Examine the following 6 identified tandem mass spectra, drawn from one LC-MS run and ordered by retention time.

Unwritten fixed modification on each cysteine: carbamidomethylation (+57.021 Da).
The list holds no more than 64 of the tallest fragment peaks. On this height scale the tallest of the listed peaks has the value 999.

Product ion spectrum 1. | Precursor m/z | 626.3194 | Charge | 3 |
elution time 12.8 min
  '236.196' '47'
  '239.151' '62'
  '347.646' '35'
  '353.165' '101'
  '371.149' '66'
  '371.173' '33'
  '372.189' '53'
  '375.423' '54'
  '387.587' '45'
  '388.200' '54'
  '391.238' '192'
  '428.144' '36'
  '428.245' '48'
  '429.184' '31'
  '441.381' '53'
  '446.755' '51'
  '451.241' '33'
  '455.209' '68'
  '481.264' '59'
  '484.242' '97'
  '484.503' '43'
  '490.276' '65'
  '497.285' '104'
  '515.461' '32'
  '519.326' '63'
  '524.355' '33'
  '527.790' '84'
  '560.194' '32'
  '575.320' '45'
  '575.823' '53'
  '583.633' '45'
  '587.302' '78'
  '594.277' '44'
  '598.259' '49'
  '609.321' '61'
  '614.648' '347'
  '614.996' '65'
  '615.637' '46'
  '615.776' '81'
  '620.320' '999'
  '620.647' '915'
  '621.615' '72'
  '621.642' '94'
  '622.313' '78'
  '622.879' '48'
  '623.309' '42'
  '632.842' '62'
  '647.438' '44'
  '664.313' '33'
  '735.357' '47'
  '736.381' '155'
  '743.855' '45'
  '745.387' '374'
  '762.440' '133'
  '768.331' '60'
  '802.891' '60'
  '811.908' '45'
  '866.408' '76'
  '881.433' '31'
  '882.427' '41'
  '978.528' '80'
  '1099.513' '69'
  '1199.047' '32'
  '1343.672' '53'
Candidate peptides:
* QKMPEDGLSEDKKPFK 0.90
Theoretical neutral mass: 1875.9400 Da
Ion assignments: 620.320 prec-H2O^3+ | 620.647 prec-NH3^3+ | 745.387 y13^2+ | 391.238 y3 | 736.381 y13-H2O^2+ | 762.440 y6 | 615.776 b11^2+ | 978.528 y8 | 519.326 y4 | 239.151 b2-H2O | 768.331 b7-H2O | 388.200 b3 | 735.357 b13-NH3^2+ | 583.633 y15^3+ | 743.855 b13^2+ | 371.173 b3-NH3 | 881.433 b8-H2O

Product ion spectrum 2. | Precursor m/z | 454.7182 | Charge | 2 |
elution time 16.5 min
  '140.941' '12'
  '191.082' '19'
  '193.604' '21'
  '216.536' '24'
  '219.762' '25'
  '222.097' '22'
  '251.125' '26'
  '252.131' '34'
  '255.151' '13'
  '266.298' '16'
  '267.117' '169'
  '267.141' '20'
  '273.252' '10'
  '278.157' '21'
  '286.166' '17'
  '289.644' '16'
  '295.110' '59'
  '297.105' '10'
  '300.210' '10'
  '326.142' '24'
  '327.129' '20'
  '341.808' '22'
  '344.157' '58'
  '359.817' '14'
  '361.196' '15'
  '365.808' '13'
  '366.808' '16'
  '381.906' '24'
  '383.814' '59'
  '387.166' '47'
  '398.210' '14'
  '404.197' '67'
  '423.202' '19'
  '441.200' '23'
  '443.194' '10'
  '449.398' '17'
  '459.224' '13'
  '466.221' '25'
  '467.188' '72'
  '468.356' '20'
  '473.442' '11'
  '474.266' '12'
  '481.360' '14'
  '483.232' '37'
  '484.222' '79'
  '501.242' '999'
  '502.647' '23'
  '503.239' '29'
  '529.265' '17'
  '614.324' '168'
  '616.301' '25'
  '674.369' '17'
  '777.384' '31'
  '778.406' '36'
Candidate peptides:
* MYIPGGDR 0.90
Theoretical neutral mass: 907.4222 Da
Species: Ovis aries
Ion assignments: 501.242 y5 | 267.117 a2 | 614.324 y6 | 484.222 y5-NH3 | 295.110 b2 | 387.166 y4-NH3 | 483.232 y5-H2O | 777.384 y7 | 251.125 y5^2+ | 327.129 int. PGGD

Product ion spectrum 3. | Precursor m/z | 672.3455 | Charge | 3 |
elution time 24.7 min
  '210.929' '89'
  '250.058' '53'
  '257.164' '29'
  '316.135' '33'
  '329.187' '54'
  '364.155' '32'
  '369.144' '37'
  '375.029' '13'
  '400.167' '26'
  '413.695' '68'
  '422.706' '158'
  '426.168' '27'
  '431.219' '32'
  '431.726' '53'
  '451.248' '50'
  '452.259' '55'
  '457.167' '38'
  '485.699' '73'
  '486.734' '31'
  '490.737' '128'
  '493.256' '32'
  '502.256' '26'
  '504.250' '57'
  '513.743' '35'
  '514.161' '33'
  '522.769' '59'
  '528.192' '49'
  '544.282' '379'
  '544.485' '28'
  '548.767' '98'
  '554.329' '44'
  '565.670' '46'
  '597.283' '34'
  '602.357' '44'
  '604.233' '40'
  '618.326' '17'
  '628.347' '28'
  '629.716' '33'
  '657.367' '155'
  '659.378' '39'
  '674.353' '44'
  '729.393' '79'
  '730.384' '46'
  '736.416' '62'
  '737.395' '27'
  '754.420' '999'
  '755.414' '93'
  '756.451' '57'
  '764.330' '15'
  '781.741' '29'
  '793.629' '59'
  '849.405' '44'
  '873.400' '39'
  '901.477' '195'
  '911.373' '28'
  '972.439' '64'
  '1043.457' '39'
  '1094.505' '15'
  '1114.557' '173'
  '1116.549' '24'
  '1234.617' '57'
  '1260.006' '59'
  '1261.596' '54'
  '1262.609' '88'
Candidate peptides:
* KQLETEDQAAFPLGGASPR 0.90
Theoretical neutral mass: 2014.0120 Da
Ion assignments: 754.420 y8 | 544.282 y6 | 422.706 b7^2+ | 657.367 y7 | 548.767 b10-H2O^2+ | 736.416 y8-H2O | 329.187 y7^2+ | 1261.596 b11 | 451.248 y9^2+ | 513.743 b9-NH3^2+ | 486.734 b8^2+ | 737.395 y8-NH3

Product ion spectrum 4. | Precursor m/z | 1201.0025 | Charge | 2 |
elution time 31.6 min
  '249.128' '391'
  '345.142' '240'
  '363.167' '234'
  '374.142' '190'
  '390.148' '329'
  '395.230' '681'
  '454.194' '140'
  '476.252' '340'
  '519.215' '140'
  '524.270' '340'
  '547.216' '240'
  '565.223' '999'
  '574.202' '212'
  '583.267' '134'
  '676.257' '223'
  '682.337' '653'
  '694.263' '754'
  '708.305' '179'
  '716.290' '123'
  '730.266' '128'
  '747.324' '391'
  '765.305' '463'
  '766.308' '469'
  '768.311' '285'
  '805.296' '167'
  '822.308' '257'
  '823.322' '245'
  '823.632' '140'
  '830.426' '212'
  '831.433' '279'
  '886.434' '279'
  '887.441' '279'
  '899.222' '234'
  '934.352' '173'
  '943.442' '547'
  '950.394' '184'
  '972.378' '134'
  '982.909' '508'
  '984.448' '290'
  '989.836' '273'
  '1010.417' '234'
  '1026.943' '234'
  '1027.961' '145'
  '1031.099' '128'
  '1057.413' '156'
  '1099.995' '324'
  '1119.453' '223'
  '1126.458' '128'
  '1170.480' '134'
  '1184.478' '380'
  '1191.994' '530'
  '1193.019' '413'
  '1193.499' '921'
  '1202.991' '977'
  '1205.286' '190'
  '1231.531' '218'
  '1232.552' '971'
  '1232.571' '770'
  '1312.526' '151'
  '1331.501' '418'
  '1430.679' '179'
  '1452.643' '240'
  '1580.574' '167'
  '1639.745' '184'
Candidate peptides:
* SDFSQEAGQGYCQGGFSAEFTK 0.99
Theoretical neutral mass: 2399.9965 Da
Ion assignments: 565.223 b5 | 694.263 b6 | 395.230 y3 | 682.337 y6 | 943.442 y9 | 1191.994 prec-H2O^2+ | 982.909 y18^2+ | 765.305 b7 | 524.270 y4 | 1099.995 y20^2+ | 886.434 y8 | 887.441 y8 isotope | 345.142 int. SQE | 547.216 b5-H2O | 363.167 int. FSQ | 676.257 b6-H2O | 1231.531 y11 | 950.394 b9 | 805.296 b8-NH3 | 1170.480 b11

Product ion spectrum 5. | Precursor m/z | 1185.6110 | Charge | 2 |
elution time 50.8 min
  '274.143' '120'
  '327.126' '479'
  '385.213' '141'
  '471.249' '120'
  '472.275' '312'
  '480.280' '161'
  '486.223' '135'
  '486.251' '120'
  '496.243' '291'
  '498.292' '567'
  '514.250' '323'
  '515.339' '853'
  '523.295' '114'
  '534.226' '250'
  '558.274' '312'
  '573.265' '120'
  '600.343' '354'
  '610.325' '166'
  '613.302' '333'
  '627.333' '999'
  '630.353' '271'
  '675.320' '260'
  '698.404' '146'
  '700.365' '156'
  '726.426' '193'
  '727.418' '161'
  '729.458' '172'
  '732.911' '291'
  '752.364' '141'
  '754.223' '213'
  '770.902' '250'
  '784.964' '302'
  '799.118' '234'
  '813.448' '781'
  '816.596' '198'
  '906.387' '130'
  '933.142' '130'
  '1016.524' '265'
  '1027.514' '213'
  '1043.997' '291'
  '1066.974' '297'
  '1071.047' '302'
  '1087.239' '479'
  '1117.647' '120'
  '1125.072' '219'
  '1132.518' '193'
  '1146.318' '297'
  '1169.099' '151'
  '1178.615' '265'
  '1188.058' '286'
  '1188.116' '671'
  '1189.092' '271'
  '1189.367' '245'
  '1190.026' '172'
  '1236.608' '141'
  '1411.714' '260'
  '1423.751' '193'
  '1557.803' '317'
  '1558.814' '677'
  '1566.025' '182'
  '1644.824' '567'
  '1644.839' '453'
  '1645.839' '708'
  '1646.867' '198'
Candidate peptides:
* LVEEGVVSPGDLDLVMSDGLGLR 0.90
Theoretical neutral mass: 2369.2148 Da
Ion assignments: 627.333 b6 | 515.339 y5 | 813.448 b8 | 1645.839 y16 isotope | 1644.824 y16 | 1557.803 y15 | 1071.047 y21-NH3^2+ | 630.353 y6 | 770.902 y15-NH3^2+ | 1423.751 b14 | 700.365 y7-NH3 | 385.213 int. EGVV | 471.249 b4

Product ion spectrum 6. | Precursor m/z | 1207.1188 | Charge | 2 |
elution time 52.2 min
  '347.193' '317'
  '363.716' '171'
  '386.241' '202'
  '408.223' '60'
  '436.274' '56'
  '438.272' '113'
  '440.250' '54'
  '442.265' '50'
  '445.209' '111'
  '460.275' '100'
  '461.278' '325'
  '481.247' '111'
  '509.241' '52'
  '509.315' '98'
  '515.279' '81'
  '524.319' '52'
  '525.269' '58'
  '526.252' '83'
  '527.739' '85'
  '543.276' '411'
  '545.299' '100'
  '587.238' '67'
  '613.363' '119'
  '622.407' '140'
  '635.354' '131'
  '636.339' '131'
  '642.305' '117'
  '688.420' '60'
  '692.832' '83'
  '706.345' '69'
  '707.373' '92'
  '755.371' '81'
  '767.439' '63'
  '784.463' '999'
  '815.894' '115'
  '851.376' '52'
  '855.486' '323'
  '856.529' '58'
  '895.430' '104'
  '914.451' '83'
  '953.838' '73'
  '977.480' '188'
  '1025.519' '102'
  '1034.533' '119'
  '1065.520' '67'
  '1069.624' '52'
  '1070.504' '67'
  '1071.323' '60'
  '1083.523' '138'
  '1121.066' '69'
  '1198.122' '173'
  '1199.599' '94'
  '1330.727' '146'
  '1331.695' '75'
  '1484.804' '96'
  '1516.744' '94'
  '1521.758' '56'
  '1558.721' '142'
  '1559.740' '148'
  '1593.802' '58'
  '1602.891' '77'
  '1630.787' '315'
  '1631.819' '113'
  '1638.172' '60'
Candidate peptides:
* SLNVEPDGTGLTCTLAPNILSQL 0.90
Theoretical neutral mass: 2412.2206 Da
Ion assignments: 784.463 y7 | 543.276 b5 | 855.486 y8 | 347.193 y3 | 1198.122 prec-H2O^2+ | 1330.727 y12 | 1558.721 b15 | 1083.523 b11 | 438.272 int. PNIL | 895.430 b9-H2O | 460.275 y4 | 526.252 b5-NH3 | 515.279 a5 | 755.371 b7 | 1065.520 b11-H2O | 767.439 y7-NH3 | 525.269 b5-H2O | 1069.624 y10 | 442.265 y4-H2O

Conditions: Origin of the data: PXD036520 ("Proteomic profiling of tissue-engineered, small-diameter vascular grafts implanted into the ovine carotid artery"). The sample was sourced from Ovis aries. Proteins were digested with trypsin. Run on timsTOF Pro.